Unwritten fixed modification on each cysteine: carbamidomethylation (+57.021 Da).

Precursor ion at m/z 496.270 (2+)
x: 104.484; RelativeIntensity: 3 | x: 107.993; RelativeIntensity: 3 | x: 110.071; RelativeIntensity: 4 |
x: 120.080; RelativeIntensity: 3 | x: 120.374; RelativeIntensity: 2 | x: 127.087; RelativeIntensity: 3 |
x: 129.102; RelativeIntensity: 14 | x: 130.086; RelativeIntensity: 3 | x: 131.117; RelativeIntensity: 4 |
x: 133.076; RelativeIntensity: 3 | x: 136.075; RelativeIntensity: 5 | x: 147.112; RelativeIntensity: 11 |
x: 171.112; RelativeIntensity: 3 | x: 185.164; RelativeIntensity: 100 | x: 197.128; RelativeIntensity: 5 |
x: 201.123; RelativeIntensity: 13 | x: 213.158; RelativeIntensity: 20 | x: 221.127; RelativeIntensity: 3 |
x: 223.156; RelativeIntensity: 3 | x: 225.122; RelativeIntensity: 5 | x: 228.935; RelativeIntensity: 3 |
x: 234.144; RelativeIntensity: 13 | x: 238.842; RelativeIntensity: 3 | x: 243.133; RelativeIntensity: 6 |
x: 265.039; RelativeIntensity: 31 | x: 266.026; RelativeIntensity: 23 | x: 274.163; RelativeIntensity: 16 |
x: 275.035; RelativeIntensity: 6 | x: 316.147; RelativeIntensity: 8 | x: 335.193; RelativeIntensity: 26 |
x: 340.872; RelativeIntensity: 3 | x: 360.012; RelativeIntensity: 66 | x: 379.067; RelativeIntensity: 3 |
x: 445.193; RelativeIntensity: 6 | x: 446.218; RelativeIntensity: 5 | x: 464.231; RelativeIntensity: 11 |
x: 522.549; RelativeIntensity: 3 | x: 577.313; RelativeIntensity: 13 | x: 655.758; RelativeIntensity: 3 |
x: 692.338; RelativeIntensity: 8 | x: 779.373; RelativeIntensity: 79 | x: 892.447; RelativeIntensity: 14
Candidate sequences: {"VLSDIETSK": "near certain"}
Formula: C42H74N10O17
Calculated monoisotopic mass: 990.5233 Da
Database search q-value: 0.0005
Precursor neutral mass: 990.525 Da
Interpreted peaks: 129.102 -> y1-H2O, 130.086 -> y1-NH3, 147.112 -> y1, 185.164 -> a2, 201.123 -> internal LS, 213.158 -> b2, 225.122 -> internal IE-H2O, 234.144 -> y2, 243.133 -> internal IE, 316.147 -> internal LSD, 335.193 -> y3, 445.193 -> internal SDIE, 446.218 -> y4-H2O, 464.231 -> y4, 577.313 -> y5, 692.338 -> y6, 779.373 -> y7, 892.447 -> y8

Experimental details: Organism: Saccharomycopsis capsularis. Sample details: strain: CBS7262; material: cells; time: vegetative growth, 3 days; medium: YPD agar. Proteins were digested with trypsin. The instrument was Q Exactive. Where isotope peaks gave a fragment's charge, it was converted to its singly charged m/z.